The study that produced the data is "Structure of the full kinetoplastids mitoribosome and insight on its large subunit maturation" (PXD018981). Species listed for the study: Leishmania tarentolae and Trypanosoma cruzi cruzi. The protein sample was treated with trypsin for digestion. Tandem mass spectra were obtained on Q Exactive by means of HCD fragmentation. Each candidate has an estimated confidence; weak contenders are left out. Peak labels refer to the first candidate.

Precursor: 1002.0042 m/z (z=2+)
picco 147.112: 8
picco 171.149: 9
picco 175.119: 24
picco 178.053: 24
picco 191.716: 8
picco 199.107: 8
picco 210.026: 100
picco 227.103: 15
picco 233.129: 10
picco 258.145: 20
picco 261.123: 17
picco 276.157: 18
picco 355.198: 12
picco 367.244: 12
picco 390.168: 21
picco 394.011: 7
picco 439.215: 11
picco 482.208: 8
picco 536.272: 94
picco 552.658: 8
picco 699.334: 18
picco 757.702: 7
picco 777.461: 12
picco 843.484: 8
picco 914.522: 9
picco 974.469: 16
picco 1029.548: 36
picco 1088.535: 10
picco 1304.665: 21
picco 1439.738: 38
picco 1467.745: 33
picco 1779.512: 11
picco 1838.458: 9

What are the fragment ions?
536.27: y4
1439.74: a12
1029.55: b9
1467.75: b12
1304.67: b11
390.17: internal PYE
258.15: y2-18
276.16: y2
699.33: y5
261.12: internal YP
974.47: y7
227.10: internal PE
777.46: b7
367.24: b3
439.22: y3
233.13: internal YP-28
914.52: b8
147.11: y1
199.11: internal PE-28

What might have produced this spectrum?
LPRPEALHDFQYPYEK
Assignment confidence: almost certain, 99%

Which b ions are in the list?
b3, b7, b8, b9, b11 and b12.

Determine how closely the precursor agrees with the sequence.
Error in ppm: -0.5 (calculated m/z 1002.0047).

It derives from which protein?
Phosphatidylethanolamine-binding protein (LtaPh_3218800, A0A640KQW7, Leishmania tarentolae), residues 109 to 124.